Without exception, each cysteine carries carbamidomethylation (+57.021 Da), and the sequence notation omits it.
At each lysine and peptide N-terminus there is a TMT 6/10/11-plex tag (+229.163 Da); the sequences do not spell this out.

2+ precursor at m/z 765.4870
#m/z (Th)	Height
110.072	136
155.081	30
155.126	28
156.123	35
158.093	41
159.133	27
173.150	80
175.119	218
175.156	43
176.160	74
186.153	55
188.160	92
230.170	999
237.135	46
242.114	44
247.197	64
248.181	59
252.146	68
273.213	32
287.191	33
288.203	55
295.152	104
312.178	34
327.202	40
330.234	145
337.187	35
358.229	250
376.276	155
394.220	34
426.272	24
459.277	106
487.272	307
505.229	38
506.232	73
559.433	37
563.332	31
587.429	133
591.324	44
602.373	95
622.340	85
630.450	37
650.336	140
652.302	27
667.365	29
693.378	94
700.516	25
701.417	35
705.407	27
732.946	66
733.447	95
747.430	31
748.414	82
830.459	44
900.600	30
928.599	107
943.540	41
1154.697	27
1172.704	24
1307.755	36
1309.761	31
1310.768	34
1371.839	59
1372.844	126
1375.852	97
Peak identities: 376.276 = y1 +K, 602.373 = y3 +PE, 830.459 = y6 +GGN, 943.540 = y7 +L, 587.429 = b1 +K, 700.516 = b2 +L, 928.599 = b5 +GGN, 1154.697 = b7 +PE, 559.433 = a1, 900.600 = a5, 230.170 = cleaved tag
Top candidate: KLGGNPEK (confidence 0.90)
PTMs: only the fixed ones | Molecular formula: C60[13C]12H123N14[15N]3O18 | Intensity explained: 32% | Cleavages seen: 4 of 7 | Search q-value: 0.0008 | Source protein: Cytoplasmic aconitate hydratase (Aco1, P28271)

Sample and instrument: In terms of species, the sample is from Mus musculus. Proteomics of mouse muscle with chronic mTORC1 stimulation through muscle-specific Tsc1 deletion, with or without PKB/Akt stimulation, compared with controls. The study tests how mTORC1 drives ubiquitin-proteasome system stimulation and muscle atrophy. The sample: material: skeletal muscle. The protease here was trypsin. Measurements were performed with Q Exactive HF as the instrument.